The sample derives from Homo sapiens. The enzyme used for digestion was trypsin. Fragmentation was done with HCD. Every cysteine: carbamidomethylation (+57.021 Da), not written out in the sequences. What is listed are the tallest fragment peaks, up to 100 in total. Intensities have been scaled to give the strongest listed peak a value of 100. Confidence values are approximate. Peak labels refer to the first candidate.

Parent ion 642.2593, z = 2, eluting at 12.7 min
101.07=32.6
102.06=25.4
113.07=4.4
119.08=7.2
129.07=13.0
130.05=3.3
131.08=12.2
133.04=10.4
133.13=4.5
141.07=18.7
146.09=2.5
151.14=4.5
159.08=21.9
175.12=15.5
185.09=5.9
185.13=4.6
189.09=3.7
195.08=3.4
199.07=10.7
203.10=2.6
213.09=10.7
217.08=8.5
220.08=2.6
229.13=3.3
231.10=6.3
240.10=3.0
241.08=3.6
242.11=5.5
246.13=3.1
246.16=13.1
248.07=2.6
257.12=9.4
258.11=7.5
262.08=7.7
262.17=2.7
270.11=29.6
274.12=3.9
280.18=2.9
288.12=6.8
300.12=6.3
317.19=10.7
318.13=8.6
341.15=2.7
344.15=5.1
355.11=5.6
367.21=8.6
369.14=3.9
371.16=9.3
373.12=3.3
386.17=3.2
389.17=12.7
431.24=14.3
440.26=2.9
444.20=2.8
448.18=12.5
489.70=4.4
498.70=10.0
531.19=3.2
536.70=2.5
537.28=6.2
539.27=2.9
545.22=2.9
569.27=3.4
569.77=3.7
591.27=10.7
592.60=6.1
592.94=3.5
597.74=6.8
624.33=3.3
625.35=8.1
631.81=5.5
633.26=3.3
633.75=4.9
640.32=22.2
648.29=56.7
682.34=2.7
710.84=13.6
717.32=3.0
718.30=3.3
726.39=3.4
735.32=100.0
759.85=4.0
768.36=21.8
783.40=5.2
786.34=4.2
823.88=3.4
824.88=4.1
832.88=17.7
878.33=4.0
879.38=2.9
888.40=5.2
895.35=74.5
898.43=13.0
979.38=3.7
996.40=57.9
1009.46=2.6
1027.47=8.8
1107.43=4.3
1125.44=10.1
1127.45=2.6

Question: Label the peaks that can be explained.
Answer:
175.12 y1+ +R
246.16 y2+ +A
317.19 y3+ +A
431.24 y4+ +N
591.27 y5+ +C
648.29 y6+ +G
735.32 y7+ +S
895.35 y8+ +C
448.18 y8++
996.40 y9+ +T
498.70 y9++
1125.44 y10+ +E
159.08 b2+ +AS
288.12 b3+ +E
389.17 b4+ +T
229.13 y2-NH3+
878.33 y8-NH3+
489.70 y9-H2O++
1107.43 y10-H2O+
597.74 y11-H2O++
141.07 b2-H2O+
270.11 b3-H2O+
371.16 b4-H2O+
531.19 b5-H2O+
131.08 a2+
633.26 precursor-H2O++
633.75 precursor-NH3++
189.09 internal SE-CO
199.07 internal SE-H2O
203.10 internal ET-CO
213.09 internal ET-H2O
217.08 internal SE
220.08 internal CS-CO
231.10 internal ET
248.07 internal CS
257.12 internal NAA
262.08 internal TC
300.12 internal SET-H2O
318.13 internal SET
102.06 E immonium
133.04 C(cam) immonium

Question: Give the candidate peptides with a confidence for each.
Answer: ASETCSGCNAAR
How sure: 99%

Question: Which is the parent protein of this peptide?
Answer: Protein CBFA2T3 (CBFA2T3, O75081), residues 563 to 574.